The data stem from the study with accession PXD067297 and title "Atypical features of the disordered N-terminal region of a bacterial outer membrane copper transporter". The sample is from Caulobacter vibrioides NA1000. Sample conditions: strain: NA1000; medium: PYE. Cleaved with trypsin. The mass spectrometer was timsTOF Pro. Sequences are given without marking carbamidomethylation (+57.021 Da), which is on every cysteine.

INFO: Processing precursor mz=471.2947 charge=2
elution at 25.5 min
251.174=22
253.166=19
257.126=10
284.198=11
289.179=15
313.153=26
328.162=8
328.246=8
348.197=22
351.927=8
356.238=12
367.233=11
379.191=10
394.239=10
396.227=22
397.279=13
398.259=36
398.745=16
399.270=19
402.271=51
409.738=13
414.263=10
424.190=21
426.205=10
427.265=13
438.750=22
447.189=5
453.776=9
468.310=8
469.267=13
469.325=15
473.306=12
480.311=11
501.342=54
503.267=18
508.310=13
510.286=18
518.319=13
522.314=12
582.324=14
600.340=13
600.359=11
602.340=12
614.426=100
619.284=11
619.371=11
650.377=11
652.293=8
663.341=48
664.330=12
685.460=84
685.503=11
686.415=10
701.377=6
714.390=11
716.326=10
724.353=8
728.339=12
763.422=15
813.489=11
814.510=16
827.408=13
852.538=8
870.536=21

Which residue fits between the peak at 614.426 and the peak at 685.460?
Delta = 71.034; match: alanine (A) (residue mass 71.037).

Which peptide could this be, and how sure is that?
AGQALVLAAK
Confidence: confident, 99%

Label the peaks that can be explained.
251.174 y_5++, 257.126 b_3, 284.198 int. ALV, 328.162 b_4, 397.279 int. ALVL, 398.745 y_8-NH3++, 402.271 y_4, 427.265 y_9-NH3++, 501.342 y_5, 614.426 y_6, 685.460 y_7, 870.536 y_9

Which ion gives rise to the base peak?
At m/z 614.426: y_6, corresponding to the last 6 residues (LVLAAK), charge 1+.